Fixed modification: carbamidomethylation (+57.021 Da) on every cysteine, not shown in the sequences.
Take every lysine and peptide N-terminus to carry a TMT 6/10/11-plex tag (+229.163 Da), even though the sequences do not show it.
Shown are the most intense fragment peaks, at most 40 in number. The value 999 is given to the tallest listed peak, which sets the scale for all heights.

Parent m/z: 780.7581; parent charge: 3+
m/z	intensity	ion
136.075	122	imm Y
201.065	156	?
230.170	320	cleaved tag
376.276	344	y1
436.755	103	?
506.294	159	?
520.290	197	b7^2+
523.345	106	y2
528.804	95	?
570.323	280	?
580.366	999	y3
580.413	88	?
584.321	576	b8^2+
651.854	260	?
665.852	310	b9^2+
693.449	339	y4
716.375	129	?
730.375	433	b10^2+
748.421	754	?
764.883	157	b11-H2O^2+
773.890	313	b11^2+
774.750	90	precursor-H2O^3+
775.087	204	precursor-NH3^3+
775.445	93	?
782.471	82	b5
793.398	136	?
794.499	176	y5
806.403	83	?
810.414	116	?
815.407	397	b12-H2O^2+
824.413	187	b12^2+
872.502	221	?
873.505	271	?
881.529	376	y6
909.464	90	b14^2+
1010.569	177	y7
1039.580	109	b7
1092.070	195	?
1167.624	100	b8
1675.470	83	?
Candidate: IRPGEQEQYESTIGFK [99%]
Mods: only the fixed ones
Chemical formula: C99[13C]8H168N24[15N]2O32
Calculated mass: 2339.2527 Da
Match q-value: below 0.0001
Protein's organism: Felis catus
Neutral mass: 2339.252 Da

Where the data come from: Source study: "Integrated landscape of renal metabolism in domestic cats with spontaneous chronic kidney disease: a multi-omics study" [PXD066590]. Source organism: Felis catus. The sample: material: kidney medulla. The sample was digested using trypsin. MS instrument: Orbitrap Fusion Lumos.